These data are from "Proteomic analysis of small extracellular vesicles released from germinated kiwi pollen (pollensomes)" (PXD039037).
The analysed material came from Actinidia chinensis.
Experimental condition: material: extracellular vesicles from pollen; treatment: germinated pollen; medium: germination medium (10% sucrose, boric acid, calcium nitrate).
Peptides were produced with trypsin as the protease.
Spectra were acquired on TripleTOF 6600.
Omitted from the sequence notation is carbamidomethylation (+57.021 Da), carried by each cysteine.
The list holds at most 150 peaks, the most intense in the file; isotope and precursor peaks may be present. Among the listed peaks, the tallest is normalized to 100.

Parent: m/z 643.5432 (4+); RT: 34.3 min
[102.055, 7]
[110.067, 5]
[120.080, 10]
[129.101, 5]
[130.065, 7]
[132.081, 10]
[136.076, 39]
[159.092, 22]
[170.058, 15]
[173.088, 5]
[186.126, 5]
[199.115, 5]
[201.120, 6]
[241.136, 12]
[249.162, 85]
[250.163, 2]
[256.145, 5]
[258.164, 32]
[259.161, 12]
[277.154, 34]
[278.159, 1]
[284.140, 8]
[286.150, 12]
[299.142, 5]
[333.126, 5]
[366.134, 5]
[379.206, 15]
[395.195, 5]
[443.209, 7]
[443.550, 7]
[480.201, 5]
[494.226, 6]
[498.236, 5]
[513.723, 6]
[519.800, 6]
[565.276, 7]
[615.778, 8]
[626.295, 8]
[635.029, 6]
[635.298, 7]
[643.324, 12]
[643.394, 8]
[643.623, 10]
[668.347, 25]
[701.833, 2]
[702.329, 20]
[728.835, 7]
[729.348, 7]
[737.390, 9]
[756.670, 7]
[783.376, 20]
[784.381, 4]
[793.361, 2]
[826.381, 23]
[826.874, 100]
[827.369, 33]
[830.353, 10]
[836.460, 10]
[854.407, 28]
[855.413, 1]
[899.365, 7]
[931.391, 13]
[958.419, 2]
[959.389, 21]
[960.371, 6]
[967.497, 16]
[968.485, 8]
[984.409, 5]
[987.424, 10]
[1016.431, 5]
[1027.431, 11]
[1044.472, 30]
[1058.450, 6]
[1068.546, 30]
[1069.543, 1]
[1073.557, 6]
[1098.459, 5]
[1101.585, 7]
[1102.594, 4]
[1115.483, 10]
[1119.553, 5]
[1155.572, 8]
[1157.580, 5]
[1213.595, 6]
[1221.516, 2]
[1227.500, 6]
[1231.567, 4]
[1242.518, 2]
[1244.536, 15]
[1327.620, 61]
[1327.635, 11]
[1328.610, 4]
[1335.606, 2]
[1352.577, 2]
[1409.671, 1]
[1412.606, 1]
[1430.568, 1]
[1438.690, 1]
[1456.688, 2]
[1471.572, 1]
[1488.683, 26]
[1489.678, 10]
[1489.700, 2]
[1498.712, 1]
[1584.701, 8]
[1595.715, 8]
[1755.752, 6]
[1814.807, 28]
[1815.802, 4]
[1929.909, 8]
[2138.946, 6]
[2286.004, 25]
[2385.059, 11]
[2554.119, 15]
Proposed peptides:
- WVFSHSDGAGAEPWLNDHADFGR [0.99]
Formula: C116H155N33O35
Theoretical neutral mass: 2570.1363 Da
Precursor error: +2.9 ppm
Explained intensity: 28%
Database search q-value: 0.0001
Order not fixed by the main ion series: S4-A9, W14-L15, N16-D17, F21-R23
Assignments:
1327.620: y11
258.164: a2
1044.472: b10
2286.004: y21
159.092: imm W
702.329: y6
379.206: y3
1244.536: b12
931.391: y8
286.150: b2
2385.059: y22
987.424: b9
120.080: imm F
1115.483: b11
1584.701: y14
615.778: y10 2+
626.295: int(PWLND)
565.276: y5
102.055: imm E
443.209: y11 3+
728.835: y12 2+
2138.946: y20
513.723: b10-H2O 2+
494.226: y4
1456.688: y12